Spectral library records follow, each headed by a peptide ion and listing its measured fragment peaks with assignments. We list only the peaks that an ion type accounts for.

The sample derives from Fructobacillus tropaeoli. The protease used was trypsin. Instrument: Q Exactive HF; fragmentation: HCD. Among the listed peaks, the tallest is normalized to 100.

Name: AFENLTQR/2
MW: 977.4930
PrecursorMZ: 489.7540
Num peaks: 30
74.061 2 immonium T
84.045 5 immonium E-H2O
86.097 40 immonium L/I
87.056 2 immonium N
101.071 2 immonium Q
102.055 7 immonium E
120.081 100 immonium F
129.113 2 immonium R
175.119 14 y1
191.118 90 a2
219.113 29 b2
226.082 3 int EN-H2O
228.133 3 int NL
230.113 1 int TQ
244.092 3 int EN
249.123 8 int FE-CO
277.117 6 int FE
286.150 5 y2-NH3
303.177 8 y2
348.153 2 b3
387.199 3 y3-NH3
391.161 1 int FEN
404.225 25 y3
445.172 1 b4-NH3
517.309 10 y4
614.325 3 y5-NH3
631.353 24 y5
742.383 3 y6-H2O
743.371 4 y6-NH3
760.393 19 y6
Confidence: very high

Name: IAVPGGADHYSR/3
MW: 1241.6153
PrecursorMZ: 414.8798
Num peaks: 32
70.066 90 immonium P
72.081 48 immonium V
86.097 100 immonium L/I
88.040 1 immonium D
110.072 7 immonium H
127.087 5 int PG-CO
136.076 5 immonium Y
143.118 5 int AV-CO
155.081 8 int PG
157.133 30 a2
158.092 1 y1-NH3
169.135 1 int VP-CO
171.113 1 int AV
175.119 7 y1
185.128 51 b2
186.088 1 int GGA
197.128 2 int VP
212.103 8 int PGG
262.152 5 y2
283.140 3 int PGGA
284.197 2 b3
301.115 1 int GGAD
398.165 7 int PGGAD
403.184 1 y7(2+)
425.213 8 y3
431.697 5 y8(2+)
480.220 8 y9(2+)
535.229 2 int PGGADH
562.272 14 y4
677.299 3 y5
805.349 1 y7
862.373 3 y8
Confidence: very high